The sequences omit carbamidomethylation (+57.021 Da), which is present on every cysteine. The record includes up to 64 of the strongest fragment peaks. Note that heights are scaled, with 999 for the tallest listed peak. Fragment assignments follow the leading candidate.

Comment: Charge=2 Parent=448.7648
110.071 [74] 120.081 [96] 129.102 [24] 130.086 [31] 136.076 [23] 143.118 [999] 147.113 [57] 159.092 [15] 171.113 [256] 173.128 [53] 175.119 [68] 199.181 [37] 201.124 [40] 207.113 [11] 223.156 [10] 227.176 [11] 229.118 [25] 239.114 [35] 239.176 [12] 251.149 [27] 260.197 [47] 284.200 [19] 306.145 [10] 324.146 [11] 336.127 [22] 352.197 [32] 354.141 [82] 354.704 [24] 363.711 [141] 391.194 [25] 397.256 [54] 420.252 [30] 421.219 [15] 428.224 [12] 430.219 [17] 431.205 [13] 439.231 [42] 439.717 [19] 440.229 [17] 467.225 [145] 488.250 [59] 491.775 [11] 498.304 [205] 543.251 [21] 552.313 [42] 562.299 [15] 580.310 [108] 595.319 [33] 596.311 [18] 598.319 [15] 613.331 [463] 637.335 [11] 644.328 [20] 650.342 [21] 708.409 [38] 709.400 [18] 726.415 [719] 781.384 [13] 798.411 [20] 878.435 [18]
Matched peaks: 147.113 is y1 | 260.197 is y2 | 397.256 is y3 | 498.304 is y4 | 613.331 is y5 | 726.415 is y6 | 363.711 is y6++ | 420.252 is y7++ | 171.113 is b2 | 284.200 is b3 | 637.335 is b6 | 129.102 is y1-H2O | 130.086 is y1-NH3 | 595.319 is y5-H2O | 708.409 is y6-H2O | 354.704 is y6-H2O++ | 143.118 is a2 | 199.181 is internal-LL-CO | 201.124 is internal-LD-CO | 223.156 is internal-HL-CO | 227.176 is internal-LL | 229.118 is internal-LD | 239.114 is internal-TH | 251.149 is internal-HL | 352.197 is internal-THL | 354.141 is internal-DTH | 467.225 is internal-LDTH | 110.071 is imm(H)
Top candidate: GLLDTHLK (prob. 99%)
PTMs: none
Error: +2.6 ppm
Cleavages seen: 7 of 7
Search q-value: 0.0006
Source protein: Elongation factor 1-gamma (Eef1g, Q9D8N0)
Taxon: Mus musculus

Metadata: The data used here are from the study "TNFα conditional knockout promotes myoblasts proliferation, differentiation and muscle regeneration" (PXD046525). Species: Mus musculus. Sample details: material: primary myoblasts; genotype: floxed control (Tnf flox); time: 2 days differentiation; extract: cytoplasmic protein fraction. Digestion protease: trypsin. The peptide ions were fragmented by HCD; the mass spectrometer was Orbitrap Exploris 480.